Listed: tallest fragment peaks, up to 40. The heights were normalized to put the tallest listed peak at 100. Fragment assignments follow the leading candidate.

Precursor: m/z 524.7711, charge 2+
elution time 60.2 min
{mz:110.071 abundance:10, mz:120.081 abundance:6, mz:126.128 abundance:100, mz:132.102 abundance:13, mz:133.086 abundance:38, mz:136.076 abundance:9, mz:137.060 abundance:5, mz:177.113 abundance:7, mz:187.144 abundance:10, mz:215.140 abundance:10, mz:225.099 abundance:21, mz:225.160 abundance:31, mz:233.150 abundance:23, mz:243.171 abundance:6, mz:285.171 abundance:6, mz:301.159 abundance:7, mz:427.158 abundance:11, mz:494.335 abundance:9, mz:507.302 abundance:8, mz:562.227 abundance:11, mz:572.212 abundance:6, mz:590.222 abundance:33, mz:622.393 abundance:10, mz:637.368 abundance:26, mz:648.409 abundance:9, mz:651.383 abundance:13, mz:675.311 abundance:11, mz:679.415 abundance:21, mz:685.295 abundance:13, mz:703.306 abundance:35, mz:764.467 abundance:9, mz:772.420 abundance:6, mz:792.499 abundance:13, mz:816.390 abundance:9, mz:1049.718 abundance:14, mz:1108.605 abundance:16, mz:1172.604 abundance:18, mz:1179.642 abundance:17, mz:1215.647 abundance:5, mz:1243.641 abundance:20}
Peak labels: y1 132.102 | y2 233.150 | b2 225.099 | b4 427.158 | b5 590.222 | b6 703.306 | b7 816.390 | y2-H2O 215.140 | b5-H2O 572.212 | b6-H2O 685.295 | a5 562.227 | a6 675.311 | imm. H 110.071 | imm. Y 136.076
Putative peptide: SHSDYLLTI, 99%
PTMs: none; Chemical formula: C47H73N11O16; Theoretical neutral mass: 1047.5237 Da; Intensity explained: 33%; Species: Homo sapiens; Measured neutral mass: 1047.528 Da; Residues whose order the peaks leave open: S1-H2, S3-D4

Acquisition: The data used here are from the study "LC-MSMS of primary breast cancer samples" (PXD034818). Organism(s): Homo sapiens. Sample conditions: material: primary breast tumour tissue; clinical group: breast cancer; treatment: none (no chemotherapy before resection); extract: MHC class I-associated peptides. Note that the peptides were measured with no protease digestion. Source instrument: Orbitrap Fusion.